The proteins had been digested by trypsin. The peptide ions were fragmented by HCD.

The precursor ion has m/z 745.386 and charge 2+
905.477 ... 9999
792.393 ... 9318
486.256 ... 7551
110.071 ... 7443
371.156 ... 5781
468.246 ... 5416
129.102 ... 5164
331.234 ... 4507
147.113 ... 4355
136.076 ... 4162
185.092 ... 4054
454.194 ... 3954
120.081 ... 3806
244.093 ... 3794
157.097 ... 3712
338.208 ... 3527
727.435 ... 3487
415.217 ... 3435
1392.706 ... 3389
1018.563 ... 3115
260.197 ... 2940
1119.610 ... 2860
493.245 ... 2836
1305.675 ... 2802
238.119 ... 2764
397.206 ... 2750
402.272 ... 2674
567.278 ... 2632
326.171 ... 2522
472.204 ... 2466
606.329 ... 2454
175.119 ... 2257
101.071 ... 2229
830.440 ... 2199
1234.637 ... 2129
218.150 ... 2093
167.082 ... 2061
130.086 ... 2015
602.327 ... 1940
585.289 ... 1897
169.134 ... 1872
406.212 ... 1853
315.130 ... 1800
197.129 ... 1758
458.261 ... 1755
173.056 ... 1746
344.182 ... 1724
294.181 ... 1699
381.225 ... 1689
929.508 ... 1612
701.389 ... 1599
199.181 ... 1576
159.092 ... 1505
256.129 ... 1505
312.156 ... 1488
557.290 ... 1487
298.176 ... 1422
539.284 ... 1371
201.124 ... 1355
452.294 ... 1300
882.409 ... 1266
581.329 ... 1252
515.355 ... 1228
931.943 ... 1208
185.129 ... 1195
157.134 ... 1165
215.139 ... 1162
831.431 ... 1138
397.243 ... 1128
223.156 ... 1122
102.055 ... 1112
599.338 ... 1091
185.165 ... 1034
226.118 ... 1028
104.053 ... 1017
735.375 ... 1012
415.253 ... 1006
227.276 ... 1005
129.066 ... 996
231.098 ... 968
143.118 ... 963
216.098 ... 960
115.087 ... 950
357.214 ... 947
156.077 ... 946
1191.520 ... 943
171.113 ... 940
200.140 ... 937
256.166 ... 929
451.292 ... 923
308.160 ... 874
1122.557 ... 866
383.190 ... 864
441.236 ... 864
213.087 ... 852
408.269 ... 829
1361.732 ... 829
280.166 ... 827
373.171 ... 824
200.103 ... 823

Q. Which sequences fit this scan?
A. PSADTIIGELSGMAK (near certain)

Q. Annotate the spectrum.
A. 147.11 [y1], 218.15 [y2], 406.21 [y4], 493.25 [y5], 606.33 [y6], 735.38 [y7], 792.39 [y8], 905.48 [y9], 1018.56 [y10], 1119.61 [y11], 1234.64 [y12], 1305.68 [y13], 1392.71 [y14], 185.09 [b2], 256.13 [b3], 371.16 [b4], 472.20 [b5], 585.29 [b6], 129.10 [y1-H2O], 130.09 [y1-NH3], 200.14 [y2-H2O], 201.12 [y2-NH3], 167.08 [b2-H2O], 238.12 [b3-H2O], 454.19 [b5-H2O], 567.28 [b6-H2O], 157.10 [a2], 557.29 [a6], 102.06 [Imm-E], 104.05 [Imm-M]

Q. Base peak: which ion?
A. That peak, m/z 905.477, is y9: the last 9 residues (IGELSGMAK), charge 1+.